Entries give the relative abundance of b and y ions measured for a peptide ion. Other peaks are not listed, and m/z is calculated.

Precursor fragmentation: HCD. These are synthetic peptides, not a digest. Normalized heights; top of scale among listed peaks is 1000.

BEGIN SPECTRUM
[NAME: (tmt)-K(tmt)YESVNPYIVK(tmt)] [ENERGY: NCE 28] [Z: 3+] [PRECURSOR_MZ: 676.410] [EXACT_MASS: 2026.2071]
m/z (Th)	RelativeIntensity	Ion
1179.68	62	b6
848.54	188	y5
776.94	125	b9^2+
751.49	62	y4
720.90	188	y10^2+
720.40	312	b8^2+
639.37	62	y9^2+
638.87	188	b7^2+
590.34	1000	b6^2+
588.43	250	y3
533.32	188	b5^2+
483.79	125	b4^2+
475.34	312	y2
440.27	125	b3^2+
424.78	188	y5^2+
376.28	188	y1
END SPECTRUM

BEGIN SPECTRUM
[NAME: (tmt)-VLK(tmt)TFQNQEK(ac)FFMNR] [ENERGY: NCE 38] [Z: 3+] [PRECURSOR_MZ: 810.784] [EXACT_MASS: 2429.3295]
m/z (Th)	RelativeIntensity	Ion
1631.76	120	y12
1530.72	110	y11
1383.65	130	y10
1255.59	290	y9
1175.76	90	b6
1141.55	180	y8
1128.62	210	b14^2+
1051.56	230	y14^2+
1013.49	320	y7
1006.07	70	b12^2+
995.01	120	y13^2+
932.54	210	b11^2+
900.63	80	b4
884.44	570	y6
859.01	630	b10^2+
799.58	90	b3
773.95	700	b9^2+
714.34	460	y5
709.43	430	b8^2+
645.40	540	b7^2+
588.38	650	b6^2+
567.27	420	y4
524.35	540	b5^2+
450.82	560	b4^2+
442.32	440	b2
420.20	300	y3
400.29	460	b3^2+
329.24	1000	b1
289.16	220	y2
175.12	980	y1
END SPECTRUM

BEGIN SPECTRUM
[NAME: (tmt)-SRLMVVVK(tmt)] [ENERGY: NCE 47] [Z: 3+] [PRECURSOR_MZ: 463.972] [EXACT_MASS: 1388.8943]
m/z (Th)	RelativeIntensity	Ion
1014.63	22	b7
917.61	22	y6
915.56	90	b6
816.50	180	b5
804.52	45	y5
717.43	180	b4
673.48	79	y4
586.39	67	b3
574.41	371	y3
507.82	34	b7^2+
475.34	820	y2
473.30	90	b2
458.29	180	b6^2+
408.75	225	b5^2+
376.28	1000	y1
359.22	326	b4^2+
317.20	135	b1
293.70	146	b3^2+
237.16	596	b2^2+
END SPECTRUM

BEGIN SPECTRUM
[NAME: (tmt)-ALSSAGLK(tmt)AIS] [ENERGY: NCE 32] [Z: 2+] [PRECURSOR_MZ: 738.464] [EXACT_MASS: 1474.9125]
m/z (Th)	RelativeIntensity	Ion
1186.76	10	b8
1175.72	190	y10
1062.64	240	y9
975.60	130	y8
888.57	100	y7
829.50	100	b7
817.53	160	y6
760.51	30	y5
716.41	90	b6
685.94	1000	b10^2+
659.39	120	b5
647.43	120	y4
629.40	820	b9^2+
593.88	470	b8^2+
588.36	100	b4
501.32	110	b3
414.29	180	b2
301.21	210	b1
END SPECTRUM

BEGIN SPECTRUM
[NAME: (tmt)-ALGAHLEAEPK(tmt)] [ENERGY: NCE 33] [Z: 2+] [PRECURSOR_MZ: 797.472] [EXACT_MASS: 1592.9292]
m/z (Th)	RelativeIntensity	Ion
1180.65	50	y9
1121.62	440	b9
1052.59	150	y7
992.57	200	b8
921.54	230	b7
915.53	190	y6
802.45	230	y5
792.49	160	b6
679.41	280	b5
673.41	210	y4
647.37	60	y10^2+
602.37	40	y3
542.35	230	b4
526.80	40	y7^2+
473.33	1000	y2
471.31	160	b3
414.29	150	b2
376.28	110	y1
301.21	190	b1
END SPECTRUM

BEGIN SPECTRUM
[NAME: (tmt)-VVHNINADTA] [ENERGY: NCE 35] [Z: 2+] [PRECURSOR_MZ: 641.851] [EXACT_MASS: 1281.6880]
m/z (Th)	RelativeIntensity	Ion
1092.60	47	b8
977.57	31	b7
906.54	78	b6
792.49	203	b5
679.41	344	b4
597.33	109	b9^2+
565.37	344	b3
546.80	921	b8^2+
489.29	531	b7^2+
453.77	1000	b6^2+
428.31	234	b2
396.75	578	b5^2+
329.24	94	b1
306.13	16	y3
191.10	78	y2
END SPECTRUM